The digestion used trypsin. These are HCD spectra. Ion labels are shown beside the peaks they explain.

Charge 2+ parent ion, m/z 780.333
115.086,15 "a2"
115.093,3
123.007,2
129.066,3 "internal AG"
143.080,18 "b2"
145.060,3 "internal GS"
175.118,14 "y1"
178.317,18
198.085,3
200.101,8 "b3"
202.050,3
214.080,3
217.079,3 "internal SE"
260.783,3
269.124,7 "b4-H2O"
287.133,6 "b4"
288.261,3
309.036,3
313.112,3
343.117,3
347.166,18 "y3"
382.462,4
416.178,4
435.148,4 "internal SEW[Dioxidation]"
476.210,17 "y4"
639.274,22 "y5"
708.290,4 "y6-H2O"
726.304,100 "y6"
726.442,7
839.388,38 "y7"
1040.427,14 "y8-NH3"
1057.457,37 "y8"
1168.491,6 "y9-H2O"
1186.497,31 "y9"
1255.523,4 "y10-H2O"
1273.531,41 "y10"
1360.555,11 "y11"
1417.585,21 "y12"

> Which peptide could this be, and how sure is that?
1. AAGSSEW[Dioxidation]ISYEGDR - fairly high, 90%

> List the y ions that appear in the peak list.
y1, y3, y4, y5, y6, y7, y8, y9, y10, y11 and y12.

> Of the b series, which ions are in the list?
b2, b3 and b4.

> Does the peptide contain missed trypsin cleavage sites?
Zero.

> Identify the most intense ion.
The signal at m/z 726.304 corresponds to y6, namely the last 6 residues (SYEGDR), charge 1+.